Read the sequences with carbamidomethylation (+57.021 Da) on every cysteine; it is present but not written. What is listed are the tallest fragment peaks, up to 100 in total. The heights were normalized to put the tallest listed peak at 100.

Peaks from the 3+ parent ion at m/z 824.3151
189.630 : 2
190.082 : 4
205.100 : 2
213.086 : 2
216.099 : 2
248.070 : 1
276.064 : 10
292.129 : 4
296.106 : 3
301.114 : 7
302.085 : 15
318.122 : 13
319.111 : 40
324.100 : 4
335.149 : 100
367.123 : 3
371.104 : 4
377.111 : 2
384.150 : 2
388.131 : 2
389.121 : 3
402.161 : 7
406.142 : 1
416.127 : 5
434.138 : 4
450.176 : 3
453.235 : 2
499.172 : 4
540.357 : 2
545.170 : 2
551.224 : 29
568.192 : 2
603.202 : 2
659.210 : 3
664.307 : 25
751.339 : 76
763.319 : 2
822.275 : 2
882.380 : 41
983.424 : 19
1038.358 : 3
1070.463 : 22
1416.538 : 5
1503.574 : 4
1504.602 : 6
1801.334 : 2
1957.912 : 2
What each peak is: {"b5++": 318.122, "y5": 551.224, "y7": 751.339}
Sequences that fit:
#1 HNDMHYECM[Oxidation]TPCQVTSDSDK (60%)
#2 another sequence or form (40%)

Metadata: Sample origin: Homo sapiens. Sample conditions: strain: SupT1; material: virion RNA interactome capture eluate (oligo(dT) capture of purified viral particles). enzyme=trypsin. Instrument = Q Exactive. Processing: isotope clusters collapsed and converted to charge 1; other peaks left as measured.